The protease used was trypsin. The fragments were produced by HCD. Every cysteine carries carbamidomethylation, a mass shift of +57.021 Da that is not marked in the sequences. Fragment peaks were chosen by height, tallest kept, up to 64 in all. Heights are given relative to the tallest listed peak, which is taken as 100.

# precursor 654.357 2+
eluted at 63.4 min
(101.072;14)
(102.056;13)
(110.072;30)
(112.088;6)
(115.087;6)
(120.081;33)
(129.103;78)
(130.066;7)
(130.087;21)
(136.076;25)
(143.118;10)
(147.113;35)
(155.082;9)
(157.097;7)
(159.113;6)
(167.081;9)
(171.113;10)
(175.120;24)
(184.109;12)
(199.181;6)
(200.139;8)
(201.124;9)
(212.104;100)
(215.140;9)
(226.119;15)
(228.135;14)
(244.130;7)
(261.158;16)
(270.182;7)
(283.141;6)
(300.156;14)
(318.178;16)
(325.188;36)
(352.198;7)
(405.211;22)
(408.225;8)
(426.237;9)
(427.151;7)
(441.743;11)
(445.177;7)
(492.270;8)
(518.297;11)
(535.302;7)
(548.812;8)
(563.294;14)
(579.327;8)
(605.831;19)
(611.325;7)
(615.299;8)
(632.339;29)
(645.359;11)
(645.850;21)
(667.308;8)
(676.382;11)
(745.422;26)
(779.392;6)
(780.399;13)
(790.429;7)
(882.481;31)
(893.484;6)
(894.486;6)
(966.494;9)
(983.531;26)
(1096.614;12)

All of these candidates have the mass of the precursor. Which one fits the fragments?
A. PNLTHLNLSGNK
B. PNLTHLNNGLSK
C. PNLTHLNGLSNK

A, namely PNLTHLNLSGNK. Ion matches (b and y): 20 for A, 17 for B and 18 for C.

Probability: 99%
Ion assignments:
imm H: 110.07
y1-H2O: 129.10
y1-NH3: 130.09
y1: 147.11
a2: 184.11
int. NL-CO: 200.14
int. LS: 201.12
b2: 212.10
int. LT: 215.14
int. NL: 228.14
y2-NH3: 244.13
y2: 261.16
y3: 318.18
b3: 325.19
int. LTH: 352.20
y4: 405.21
b4-H2O: 408.23
b4: 426.24
y8++: 441.74
y9++: 492.27
y5: 518.30
a5: 535.30
y10++: 548.81
b5: 563.29
y11++: 605.83
y6: 632.34
prec-H2O++: 645.36
prec-NH3++: 645.85
b6: 676.38
y7: 745.42
b7: 790.43
y8: 882.48
y9-NH3: 966.49
y9: 983.53
y10: 1096.61